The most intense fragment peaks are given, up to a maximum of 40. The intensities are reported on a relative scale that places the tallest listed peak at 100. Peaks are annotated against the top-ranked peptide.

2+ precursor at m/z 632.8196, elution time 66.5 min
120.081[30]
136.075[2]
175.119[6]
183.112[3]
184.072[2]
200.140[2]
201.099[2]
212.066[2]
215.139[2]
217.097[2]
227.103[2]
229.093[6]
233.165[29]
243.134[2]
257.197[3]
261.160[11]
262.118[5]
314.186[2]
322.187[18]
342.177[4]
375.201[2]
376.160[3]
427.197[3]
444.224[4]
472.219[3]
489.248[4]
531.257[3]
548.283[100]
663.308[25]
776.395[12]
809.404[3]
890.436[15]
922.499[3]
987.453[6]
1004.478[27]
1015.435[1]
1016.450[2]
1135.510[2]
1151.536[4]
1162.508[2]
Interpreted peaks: y(1) +R (175.12) | y(2) +F (322.19) | y(4) +PE (548.28) | y(5) +D (663.31) | y(6) +I (776.40) | y(7) +N (890.44) | y(8) +N (1004.48) | y(9) +F (1151.54) | b(2) +IF (261.16) | b(3) +N (375.20) | b(4) +N (489.25) | y(4)-NH3 (531.26) | y(8)-NH3 (987.45) | b(4)-NH3 (472.22) | a(2) (233.17) | int. NN-CO (201.10) | int. PE (227.10) | int. NN (229.09) | int. FN (262.12) | int. NNI (342.18) | int. FNN (376.16) | imm. F (120.08)
Best candidate: IFNNIDPEFR
How sure: secure, 99%
Cleavages seen: 8 of 9
Source protein: Cytosol aminopeptidase (S-Lap4, Q95R35)
Protein positions: 86-95
Residues whose order the peaks leave open: P7-E8

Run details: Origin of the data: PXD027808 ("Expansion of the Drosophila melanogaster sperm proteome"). Origin (species): Drosophila melanogaster. Proteomic analysis of sperm isolated from seminal vesicles of Drosophila melanogaster males to expand the sperm proteome. Sperm came from 7-day-old virgin and mated males, about 300 males pooled per replicate, with two biological replicates per condition planned. Sample conditions: strain: w1118; material: sperm from seminal vesicles; time: 7 days old; medium: cornmeal medium. The digesting enzyme was trypsin. Acquisition instrument: Q Exactive.